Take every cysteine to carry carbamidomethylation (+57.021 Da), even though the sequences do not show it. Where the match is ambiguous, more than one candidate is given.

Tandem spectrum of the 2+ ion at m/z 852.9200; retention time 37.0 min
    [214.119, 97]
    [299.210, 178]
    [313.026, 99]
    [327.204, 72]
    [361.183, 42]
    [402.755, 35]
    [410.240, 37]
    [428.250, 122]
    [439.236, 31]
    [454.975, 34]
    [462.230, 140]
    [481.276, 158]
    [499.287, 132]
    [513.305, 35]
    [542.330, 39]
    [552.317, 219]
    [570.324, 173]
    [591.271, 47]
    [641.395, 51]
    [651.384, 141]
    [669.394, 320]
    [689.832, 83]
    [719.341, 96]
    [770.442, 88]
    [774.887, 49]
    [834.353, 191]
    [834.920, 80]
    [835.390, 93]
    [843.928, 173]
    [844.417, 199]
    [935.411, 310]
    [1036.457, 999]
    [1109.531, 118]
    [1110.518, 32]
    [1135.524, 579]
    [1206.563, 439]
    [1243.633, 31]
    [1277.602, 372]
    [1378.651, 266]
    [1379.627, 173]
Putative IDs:
1. GVGLTAAVTTDQETGER: highly likely
Precursor error: -4.2 ppm
Matched intensity: 89%
Source protein: DNA replication licensing factor MCM3 (MCM3, P25205)
Residues: 375-391
Order taken from the database: G1-V2, G15-R17
Matched peaks: 1036.457 is y9, 1135.524 is y10, 1206.563 is y11, 1277.602 is y12, 669.394 is b8, 935.411 is y8, 1378.651 is y13, 552.317 is b7-H2O, 844.417 is precursor-NH3^2, 834.353 is y7, 299.210 is a4, 570.324 is b7, 843.928 is precursor-H2O^2, 481.276 is b6-H2O, 651.384 is b8-H2O, 462.230 is y4, 499.287 is b6, 428.250 is b5, 214.119 is b3, 719.341 is y6, 770.442 is b9, 689.832 is y13^2, 327.204 is b4, 641.395 is a8, 774.887 is y15^2, 591.271 is y5, 361.183 is y3, 542.330 is a7, 410.240 is b5-H2O, 1243.633 is b13

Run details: The sample analysed here came from Homo sapiens. Ion dissociation was performed by HCD.